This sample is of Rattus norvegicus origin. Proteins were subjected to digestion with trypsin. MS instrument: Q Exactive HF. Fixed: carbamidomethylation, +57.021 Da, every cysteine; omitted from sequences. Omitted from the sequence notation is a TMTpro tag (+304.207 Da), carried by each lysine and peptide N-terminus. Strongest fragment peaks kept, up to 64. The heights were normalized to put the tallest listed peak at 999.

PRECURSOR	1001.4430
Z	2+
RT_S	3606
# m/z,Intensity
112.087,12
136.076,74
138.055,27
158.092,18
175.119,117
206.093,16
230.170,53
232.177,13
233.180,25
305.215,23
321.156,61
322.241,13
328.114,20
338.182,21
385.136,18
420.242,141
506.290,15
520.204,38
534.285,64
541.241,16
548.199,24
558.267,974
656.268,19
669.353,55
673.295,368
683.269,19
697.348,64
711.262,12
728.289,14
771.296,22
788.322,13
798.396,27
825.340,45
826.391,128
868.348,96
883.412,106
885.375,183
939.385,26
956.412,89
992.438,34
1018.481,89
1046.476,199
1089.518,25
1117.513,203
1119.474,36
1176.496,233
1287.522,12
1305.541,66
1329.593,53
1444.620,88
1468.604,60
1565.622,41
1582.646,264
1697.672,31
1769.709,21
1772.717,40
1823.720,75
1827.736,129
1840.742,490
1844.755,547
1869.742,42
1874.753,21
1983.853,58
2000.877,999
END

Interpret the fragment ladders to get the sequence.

Charge 2+ and m/z 1001.4430 put the neutral mass of the precursor at 2000.871 Da.

y series, reading in from the C-terminus, initial value water plus a proton (19.018):
y1 175.119: +156.101 = R
y2 338.182: +163.063 = Y
y4 558.267: +220.085 = a gap that may be G + Y (this step gives no order)
y5 673.295: +115.028 = D
y6 788.322: +115.027 = a gap consistent with D
y7 885.375: +97.053 = P
y8 956.412: +71.037 = A
y9 1119.474: +163.062 = Y
y10 1176.496: +57.022 = G
y11 1305.541: +129.045 = E
y12 1468.604: +163.063 = Y
y13 1582.646: +114.042 = N
Delta (MH+ - last y): 419.23 = D with the terminal +304.21

From a start of one proton (1.007), the b ions read from the N-terminal end:
b1 420.242: +419.235 = D with the terminal +304.21
b2 534.285: +114.043 = N
b3 697.348: +163.063 = Y
b4 826.391: +129.043 = E
b5 883.412: +57.021 = G
b6 1046.476: +163.064 = Y
b7 1117.513: +71.037 = A
b9 1329.593: +212.080 = a gap that may be D + P (this step gives no order)
b10 1444.620: +115.027 = D

The steps fix DNYEGYAP<115.027>D<220.085>YR, where a mass stands for residues that they leave open.

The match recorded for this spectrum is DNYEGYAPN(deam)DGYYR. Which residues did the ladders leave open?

115.027: N(deam), 115.027 by calculation
220.085: GY, 220.085 by calculation
Total: 2000.871 Da calculated, 2000.871 Da from the precursor.

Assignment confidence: near certain
Peak identities:
ion	m/z
y4	558.267
y5	673.295
y13	1582.646
y10	1176.496
b7	1117.513
b6	1046.476
y7	885.375
b1	420.242
b4	826.391
y1	175.119
b5	883.412
y7-NH3	868.348
y8	956.412
a6	1018.481
b10	1444.620
imm Y	136.076
y11	1305.541
b3	697.348
b2	534.285
y2-NH3	321.156
y12	1468.604
a3	669.353
b9	1329.593
y13-NH3	1565.622
y9	1119.474
parent-H2O^2+	992.438
a4	798.396
y8-NH3	939.385
a7	1089.518
internal-PN(deam)DGY	548.199
whole tag	305.215
y6-NH3	771.296
y2	338.182
internal-PN(deam)D	328.114
y5-NH3	656.268
internal-PN(deam)DG	385.136
y1-NH3	158.092
y4-NH3	541.241
a2	506.290
y6	788.322
y11-H2O	1287.522
imm R-NH3	112.087
internal-PN(deam)DGYY	711.262